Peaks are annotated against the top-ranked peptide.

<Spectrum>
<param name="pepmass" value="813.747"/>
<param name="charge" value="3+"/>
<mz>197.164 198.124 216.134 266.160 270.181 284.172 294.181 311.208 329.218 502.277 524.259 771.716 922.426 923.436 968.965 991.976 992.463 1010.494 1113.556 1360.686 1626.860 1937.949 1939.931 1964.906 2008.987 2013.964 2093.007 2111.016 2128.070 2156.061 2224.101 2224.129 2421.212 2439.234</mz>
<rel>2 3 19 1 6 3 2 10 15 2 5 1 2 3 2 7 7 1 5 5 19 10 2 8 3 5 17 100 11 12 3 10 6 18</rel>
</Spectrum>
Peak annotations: 284.172: y2, 502.277: y4, 922.426: y16++, 2013.964: y18, 2111.016: y19, 2224.101: y20, 216.134: b2, 329.218: b3, 1360.686: b13, 1937.949: b18, 2008.987: b19, 2156.061: b20, 266.160: y2-H2O, 1939.931: y17-NH3, 2093.007: y19-H2O, 198.124: b2-H2O, 311.208: b3-H2O, 2128.070: a20, 2439.234: parent, 270.181: internal GIV
Possible peptides:
1. SKLPGIVAEGRDDLYVSDAFHK + a sodium ion in place of a proton (+21.982 Da) (site open)	0.40

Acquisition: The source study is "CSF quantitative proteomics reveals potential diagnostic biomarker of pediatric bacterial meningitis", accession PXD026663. In terms of species, the sample is from Homo sapiens. The sample: material: cerebrospinal fluid. Digested with trypsin. The mass spectrometer used for acquisition was Q Exactive. Multiply charged fragments may be listed at their singly charged m/z, since the data were charge-deconvoluted.